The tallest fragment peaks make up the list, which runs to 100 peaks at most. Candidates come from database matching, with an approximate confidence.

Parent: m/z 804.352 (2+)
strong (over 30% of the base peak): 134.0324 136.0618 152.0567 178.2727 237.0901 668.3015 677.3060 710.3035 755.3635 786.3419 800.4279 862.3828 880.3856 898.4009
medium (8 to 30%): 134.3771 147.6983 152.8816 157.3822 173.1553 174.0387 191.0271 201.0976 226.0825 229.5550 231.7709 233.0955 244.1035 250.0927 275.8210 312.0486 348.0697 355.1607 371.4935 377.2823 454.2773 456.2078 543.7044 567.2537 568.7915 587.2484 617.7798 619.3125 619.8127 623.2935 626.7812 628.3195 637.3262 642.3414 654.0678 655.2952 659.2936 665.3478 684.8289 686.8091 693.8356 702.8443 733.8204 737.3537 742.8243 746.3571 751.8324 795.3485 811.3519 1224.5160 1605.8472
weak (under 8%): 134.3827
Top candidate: KKQS[Phospho]ASSTPSSTTMS
Chance of being right: 0.45
Other contenders: KKQSASS[Phospho]TPSSTTMS, 0.30; KKQSASST[Phospho]PSSTTMS, 0.15
Positional isomers that this scan does not fully resolve.
Measured neutral mass: 1606.689 Da
Labelled peaks for the leading candidate:
m/z 237.09: y2
m/z 811.35: y8
m/z 623.29: b5
m/z 898.40: b8
m/z 751.83: b14++
m/z 454.28: b4-H3PO4
m/z 800.43: b8-H3PO4
m/z 880.39: b8-H2O
m/z 626.78: b12-H2O++
m/z 637.33: b13-H3PO4++
m/z 677.31: b13-H2O++
m/z 702.84: b14-H3PO4++
m/z 742.82: b14-H2O++
m/z 755.36: precursor-H3PO4++
m/z 795.35: precursor-H2O++

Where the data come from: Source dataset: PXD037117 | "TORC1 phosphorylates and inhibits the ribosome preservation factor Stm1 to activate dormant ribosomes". Species in the dataset: Saccharomyces cerevisiae and Homo sapiens. The sample: extract: phosphopeptides (Fe(III)-IMAC enrichment). MS/MS acquired on Orbitrap Fusion Lumos.